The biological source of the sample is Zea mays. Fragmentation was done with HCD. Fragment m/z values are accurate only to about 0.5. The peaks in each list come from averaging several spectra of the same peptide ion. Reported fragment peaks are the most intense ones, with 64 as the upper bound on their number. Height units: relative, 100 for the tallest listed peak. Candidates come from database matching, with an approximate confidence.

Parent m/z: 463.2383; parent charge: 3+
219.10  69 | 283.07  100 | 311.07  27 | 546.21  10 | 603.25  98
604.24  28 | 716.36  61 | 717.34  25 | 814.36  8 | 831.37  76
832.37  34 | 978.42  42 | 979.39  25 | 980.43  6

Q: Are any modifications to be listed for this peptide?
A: No, nothing to report.

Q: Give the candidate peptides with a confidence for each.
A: VFYFDIGENKR
P(correct): 99%
Next best: none

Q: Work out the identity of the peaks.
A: {"a2": 219.10, "y4": 546.21, "y5": 603.25, "y5 iso1": 604.24, "y6": 716.36, "y6 iso1": 717.34, "y7": 831.37, "y7 iso1": 832.37, "y8": 978.42, "y8 iso1": 979.39}

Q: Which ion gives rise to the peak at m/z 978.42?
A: It is y8 at m/z 978.42: the last 8 residues (FDIGENKR), charge 1+.

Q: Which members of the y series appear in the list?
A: y4, y5, y6, y7 and y8.